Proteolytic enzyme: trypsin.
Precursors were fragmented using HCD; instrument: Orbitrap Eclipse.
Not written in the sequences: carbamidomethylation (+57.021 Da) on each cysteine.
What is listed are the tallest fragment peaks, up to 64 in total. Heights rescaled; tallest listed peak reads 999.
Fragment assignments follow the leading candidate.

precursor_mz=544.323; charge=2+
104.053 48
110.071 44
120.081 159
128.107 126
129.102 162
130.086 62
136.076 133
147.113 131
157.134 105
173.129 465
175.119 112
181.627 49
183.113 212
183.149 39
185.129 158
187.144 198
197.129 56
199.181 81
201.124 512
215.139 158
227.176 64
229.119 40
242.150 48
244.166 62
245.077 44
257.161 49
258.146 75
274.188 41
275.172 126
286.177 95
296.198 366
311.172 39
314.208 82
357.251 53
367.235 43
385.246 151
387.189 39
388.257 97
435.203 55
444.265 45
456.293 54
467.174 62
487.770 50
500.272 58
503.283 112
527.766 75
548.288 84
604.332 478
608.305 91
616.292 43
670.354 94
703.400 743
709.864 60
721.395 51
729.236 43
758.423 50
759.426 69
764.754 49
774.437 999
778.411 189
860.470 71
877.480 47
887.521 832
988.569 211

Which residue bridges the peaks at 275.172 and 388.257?
Delta = 113.085; match: leucine or isoleucine (L/I) (residue mass 113.084).

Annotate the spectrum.
147.11: y1
275.17: y2
388.26: y3
503.28: y4
604.33: y5
703.40: y6
774.44: y7
887.52: y8
444.27: y8^2
988.57: y9
201.12: b2
314.21: b3
385.25: b4
129.10: y1-H2O
130.09: y1-NH3
257.16: y2-H2O
258.15: y2-NH3
183.11: b2-H2O
296.20: b3-H2O
367.24: b4-H2O
173.13: a2
357.25: a4
157.13: internal LA-CO
185.13: internal LA
187.14: internal TL-CO
197.13: internal TL-H2O
215.14: internal TL
229.12: internal DI
242.15: internal IQ
286.18: internal TLA
387.19: internal AVTD

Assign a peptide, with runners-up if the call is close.
* VTLAVTDIQK, near certain
Probably co-isolated: NPVGIAAGFDK/2 at m/z 544.79, with b3 311.17, y6 608.31, y7 721.40, y8 778.41, y9 877.48